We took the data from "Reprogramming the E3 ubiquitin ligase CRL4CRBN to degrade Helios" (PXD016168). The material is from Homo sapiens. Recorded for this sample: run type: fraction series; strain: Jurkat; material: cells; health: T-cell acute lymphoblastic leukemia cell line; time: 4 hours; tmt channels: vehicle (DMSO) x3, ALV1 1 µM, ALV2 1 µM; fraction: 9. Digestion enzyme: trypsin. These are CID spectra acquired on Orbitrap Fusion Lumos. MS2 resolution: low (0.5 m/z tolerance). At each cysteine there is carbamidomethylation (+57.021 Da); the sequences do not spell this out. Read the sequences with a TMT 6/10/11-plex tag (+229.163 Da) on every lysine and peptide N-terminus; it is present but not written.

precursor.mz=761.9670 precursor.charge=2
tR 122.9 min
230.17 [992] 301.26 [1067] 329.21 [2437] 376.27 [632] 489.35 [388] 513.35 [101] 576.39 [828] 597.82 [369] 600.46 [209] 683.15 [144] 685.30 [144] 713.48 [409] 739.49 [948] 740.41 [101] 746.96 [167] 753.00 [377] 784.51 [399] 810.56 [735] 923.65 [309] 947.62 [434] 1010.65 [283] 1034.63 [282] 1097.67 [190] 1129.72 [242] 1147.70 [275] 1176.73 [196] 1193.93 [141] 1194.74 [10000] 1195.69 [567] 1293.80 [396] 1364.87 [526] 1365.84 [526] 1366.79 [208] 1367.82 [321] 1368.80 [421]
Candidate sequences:
1. VPSSLAYSLK 99%
Molecular formula: C65[13C]8H121N13[15N]2O19; Mass error: +1.5 ppm; Share of listed intensity explained: 85%; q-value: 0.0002; Order not shown by the fragments: none
Peak labels:
230.17 [992](unassigned) 301.26 [1067](a(1)) 329.21 [2437](b(1)) 376.27 [632](y(1)) 489.35 [388](y(2)) 513.35 [101](b(3)) 576.39 [828](y(3)) 597.82 [369](y(9)²⁺) 600.46 [209](b(4)) 683.15 [144](unassigned) 685.30 [144](unassigned) 713.48 [409](b(5)) 739.49 [948](y(4)) 740.41 [101](y(4) isotope) 746.96 [167](unassigned) 753.00 [377](precursor-H2O²⁺) 784.51 [399](b(6)) 810.56 [735](y(5)) 923.65 [309](y(6)) 947.62 [434](b(7)) 1010.65 [283](y(7)) 1034.63 [282](b(8)) 1097.67 [190](y(8)) 1129.72 [242](b(9)-H2O) 1147.70 [275](b(9)) 1176.73 [196](y(9)-H2O) 1193.93 [141](unassigned) 1194.74 [10000](y(9)) 1195.69 [567](y(9) isotope) 1293.80 [396](unassigned) 1364.87 [526](unassigned) 1365.84 [526](unassigned) 1366.79 [208](unassigned) 1367.82 [321](unassigned) 1368.80 [421](unassigned)